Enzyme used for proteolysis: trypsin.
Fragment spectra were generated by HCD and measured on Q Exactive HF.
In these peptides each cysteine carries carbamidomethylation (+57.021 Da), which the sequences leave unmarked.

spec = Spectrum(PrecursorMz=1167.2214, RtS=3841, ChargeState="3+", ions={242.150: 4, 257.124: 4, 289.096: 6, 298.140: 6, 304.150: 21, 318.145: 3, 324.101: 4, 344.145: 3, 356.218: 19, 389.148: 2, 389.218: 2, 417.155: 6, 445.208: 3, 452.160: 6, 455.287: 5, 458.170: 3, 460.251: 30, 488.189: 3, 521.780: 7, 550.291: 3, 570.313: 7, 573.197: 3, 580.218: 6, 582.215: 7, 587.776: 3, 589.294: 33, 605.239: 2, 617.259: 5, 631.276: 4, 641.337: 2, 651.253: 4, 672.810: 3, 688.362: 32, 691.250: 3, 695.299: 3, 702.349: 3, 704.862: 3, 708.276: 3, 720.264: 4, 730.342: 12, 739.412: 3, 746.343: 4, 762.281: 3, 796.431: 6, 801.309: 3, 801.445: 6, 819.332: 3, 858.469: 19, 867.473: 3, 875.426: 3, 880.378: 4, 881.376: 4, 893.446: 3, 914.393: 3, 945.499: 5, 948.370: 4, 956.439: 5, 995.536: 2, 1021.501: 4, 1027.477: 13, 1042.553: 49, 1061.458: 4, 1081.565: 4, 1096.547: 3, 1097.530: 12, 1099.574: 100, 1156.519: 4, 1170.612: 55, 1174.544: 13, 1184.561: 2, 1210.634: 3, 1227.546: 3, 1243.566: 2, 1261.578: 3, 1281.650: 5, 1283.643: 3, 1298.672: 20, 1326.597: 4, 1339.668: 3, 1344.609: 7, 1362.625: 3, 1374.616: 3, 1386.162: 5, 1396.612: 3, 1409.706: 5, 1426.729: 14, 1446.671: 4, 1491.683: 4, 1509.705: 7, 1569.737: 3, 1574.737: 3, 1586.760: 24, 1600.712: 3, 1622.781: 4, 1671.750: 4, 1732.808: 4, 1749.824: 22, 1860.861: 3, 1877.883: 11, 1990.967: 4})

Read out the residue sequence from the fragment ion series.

Precursor: m/z 1167.2214; charge: 3+; neutral mass: 3498.642 Da.

The y ions, taken from the C-terminus, build up from water plus a proton (19.018):
y 304.150: +285.132 = a gap that could be E + R, or V + W
y 460.251: +156.101 = R
y 589.294: +129.043 = E
y 688.362: +99.068 = V
y 801.445: +113.083 = L/I
y 858.469: +57.024 = G
y 945.499: +87.030 = S
y 1042.553: +97.054 = P
y 1099.574: +57.021 = G
y 1170.612: +71.038 = A
y 1298.672: +128.060 = Q
y 1426.729: +128.057 = Q
y 1586.760: +160.031 = C(+57.02)
y 1749.824: +163.064 = Y
y 1877.883: +128.059 = Q
y 1990.967: +113.084 = L/I
Step from the final y ion to the whole peptide (MH+): 1508.68 = a gap (residues unknown)

From the N-terminus, the b series, with one proton (1.007) as its origin:
b 356.218: +355.211 = a gap (residues unknown)
b 455.287: +99.069 = V
b 570.313: +115.026 = D
b 730.342: +160.029 = C(+57.02)
b 956.439: +226.097 = a gap that could be E + P
b 1027.477: +71.038 = A
b 1174.544: +147.067 = F
b 1261.578: +87.034 = S
b 1362.625: +101.047 = T
b 1509.705: +147.080 = F
b 1622.781: +113.076 = L/I

Partial sequence: [355.211 Da]VDC[226.097 Da]AFSTFLQYCQQAGPSGLVER[285.132 Da]. Leu and Ile weigh the same, so both are written L.

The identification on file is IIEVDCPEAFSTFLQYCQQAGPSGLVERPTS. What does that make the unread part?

Gap 355.211 -> IIE (355.211)
Gap 226.097 -> PE (226.095)
Gap 285.132 -> PTS (285.132)
Total: 3498.644 Da calculated, 3498.642 Da from the precursor.

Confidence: 0.99
Annotated peaks:
- y11, 1099.574
- y12, 1170.612
- y10, 1042.553
- y5, 589.294
- y6, 688.362
- y4, 460.251
- y15, 1586.760
- y16, 1749.824
- y3, 304.150
- y13, 1298.672
- y8, 858.469
- b3, 356.218
- y14, 1426.729
- b9, 1027.477
- b10, 1174.544
- b6, 730.342
- y17, 1877.883
- y10++, 521.780
- b13, 1509.705
- b5, 570.313
- b12-H2O, 1344.609
- PEA internal, 298.140
- CQQ internal, 417.155
- CQ internal, 289.096
- y7, 801.445
- QYCQ internal, 580.218
- QYC internal, 452.160
- y9, 945.499
- y13-NH3, 1281.650
- y14-NH3, 1409.706
- b4, 455.287
- b8, 956.439
- LQ internal, 242.150
- y18, 1990.967
- y11-H2O, 1081.565
- b14, 1622.781
- QQ internal, 257.124
- YC internal, 324.101
- b13-H2O, 1491.683
- b11, 1261.578
- EVD internal, 344.145
- y15-NH3, 1569.737
- b12, 1362.625
- y17-NH3, 1860.861
- PEAF internal, 445.208
- CPEA internal, 458.170
- CQQA internal, 488.189
- a6, 702.349
- y11++, 550.291
- y14-H2O++, 704.862
- FLQ internal, 389.218
- b11-H2O, 1243.566